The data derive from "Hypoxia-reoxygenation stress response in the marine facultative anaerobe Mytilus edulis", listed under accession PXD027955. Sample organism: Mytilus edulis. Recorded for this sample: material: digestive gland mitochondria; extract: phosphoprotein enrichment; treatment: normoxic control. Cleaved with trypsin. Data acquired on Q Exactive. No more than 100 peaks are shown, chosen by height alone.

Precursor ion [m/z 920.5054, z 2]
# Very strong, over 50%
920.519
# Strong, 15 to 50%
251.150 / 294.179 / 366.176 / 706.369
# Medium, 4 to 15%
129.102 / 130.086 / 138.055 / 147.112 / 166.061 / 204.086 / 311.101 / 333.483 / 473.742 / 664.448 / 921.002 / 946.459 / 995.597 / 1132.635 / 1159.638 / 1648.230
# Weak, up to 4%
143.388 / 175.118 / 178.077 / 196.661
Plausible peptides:
1. IHDLTQHTIVTSTVFK 0.90
Mods: none
Elemental formula: C83H134N22O25
Monoisotopic mass: 1838.9890 Da
Bonds covered: 6 of 15
Source protein: CAPN5 (MEDL_49413, A0A8S3U057)
Protein's organism: Mytilus edulis
Observed mass: 1838.996 Da
Stretches of unproven order: I1-H2, L4-Q6, H7-T8, I9-V14
Peak assignments: 366.176 is b3 | 251.150 is b2 | 294.179 is y2 | 129.102 is y1-H2O | 1132.635 is y10 | 946.459 is b8 | 130.086 is y1-NH3 | 473.742 is b8^2 | 147.112 is y1